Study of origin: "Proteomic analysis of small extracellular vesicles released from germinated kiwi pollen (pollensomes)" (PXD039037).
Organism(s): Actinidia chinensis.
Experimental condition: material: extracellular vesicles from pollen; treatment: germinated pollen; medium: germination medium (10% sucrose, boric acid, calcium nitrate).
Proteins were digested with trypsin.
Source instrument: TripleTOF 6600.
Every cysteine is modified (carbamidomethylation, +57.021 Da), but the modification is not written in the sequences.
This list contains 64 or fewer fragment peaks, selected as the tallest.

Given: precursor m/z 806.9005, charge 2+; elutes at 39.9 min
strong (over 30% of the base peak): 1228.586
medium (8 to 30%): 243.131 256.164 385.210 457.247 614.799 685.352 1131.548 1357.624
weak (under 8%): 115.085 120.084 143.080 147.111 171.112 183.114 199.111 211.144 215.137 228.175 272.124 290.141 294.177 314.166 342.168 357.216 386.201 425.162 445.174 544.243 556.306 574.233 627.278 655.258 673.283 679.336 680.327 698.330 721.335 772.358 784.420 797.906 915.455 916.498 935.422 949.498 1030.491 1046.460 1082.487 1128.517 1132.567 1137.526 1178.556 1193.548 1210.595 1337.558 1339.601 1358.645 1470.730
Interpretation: AALEPTDMVEVYFK, probability 0.99
Elemental formula: C74H113N15O23S
Calculated monoisotopic mass: 1611.7854 Da
Precursor error: +0.6 ppm
Intensity explained: 80%
Cleavages seen: 12 of 13
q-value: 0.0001
Observed mass: 1611.786 Da
Matched peaks: a2 115.085; b2 143.080; y1 147.111; LE-CO internal 215.137; a3 228.175; LE internal 243.131; b3 256.164; y2 294.177; b4 385.210; PTDM internal 445.174; y3 457.247; PTDMV internal 544.243; y4 556.306; y10++ 614.799; PTDMVE internal 673.283; b7-H2O 680.327; y5 685.352; b7 698.330; y6 784.420; precursor-H2O++ 797.906; y7 915.455; y8 1030.491; y9 1131.548; y10-H2O 1210.595; y10 1228.586; y11-H2O 1339.601; y11 1357.624; y12 1470.730